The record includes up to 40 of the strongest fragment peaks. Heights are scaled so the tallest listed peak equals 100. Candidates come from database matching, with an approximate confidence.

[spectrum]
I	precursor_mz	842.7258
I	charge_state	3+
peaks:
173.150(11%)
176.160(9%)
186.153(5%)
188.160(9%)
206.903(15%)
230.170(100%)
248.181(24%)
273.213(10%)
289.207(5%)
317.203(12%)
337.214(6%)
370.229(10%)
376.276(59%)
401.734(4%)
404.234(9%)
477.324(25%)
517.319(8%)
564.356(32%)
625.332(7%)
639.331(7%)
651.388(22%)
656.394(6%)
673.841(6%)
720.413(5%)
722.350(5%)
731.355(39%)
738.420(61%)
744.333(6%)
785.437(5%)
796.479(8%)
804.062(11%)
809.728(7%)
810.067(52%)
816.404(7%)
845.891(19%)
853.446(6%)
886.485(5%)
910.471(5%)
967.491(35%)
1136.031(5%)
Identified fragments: cleaved tag at 230.170 | y(5) at 738.420 | y(1) at 376.276 | prec-H3PO4^3+ at 810.067 | b(12)-H3PO4^2+ at 731.355 | y(8) at 967.491 | y(3) at 564.356 | y(2) at 477.324 | y(4) at 651.388 | b(15)-H3PO4^2+ at 845.891 | b(1) at 317.203 | b(2) at 404.234 | b(3) at 517.319 | b(10)^2+ at 639.331 | b(4)^2+ at 337.214 | b(4)-NH3 at 656.394 | b(11)-H3PO4^2+ at 673.841 | y(6) at 853.446 | b(5)-NH3 at 785.437 | y(5)-H2O at 720.413 | y(7) at 910.471 | a(1) at 289.207 | b(6)-NH3 at 886.485 | b(5)^2+ at 401.734
Candidate: [+229.1629]-SSLRETTGSES[+79.9663]DGGDSSSTK[+229.1629], moderate or [+229.1629]-SSLRETTGS[+79.9663]ESDGGDSSSTK[+229.1629], very weak or [+229.1629]-SSLRETT[+79.9663]GSESDGGDSSSTK[+229.1629], very weak
The fragments leave the site open.
Protein match: SH3 domain-containing kinase-binding protein 1 (SH3KBP1, Q96B97)
Protein positions: 173-192
Organism: Homo sapiens

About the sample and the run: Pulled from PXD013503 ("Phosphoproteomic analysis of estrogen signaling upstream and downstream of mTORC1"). The sample analysed here came from Homo sapiens. The sample: strain: MCF-7; material: cells; mixed conditions: estrogen; estrogen plus rapamycin. Analysis was carried out on Q Exactive.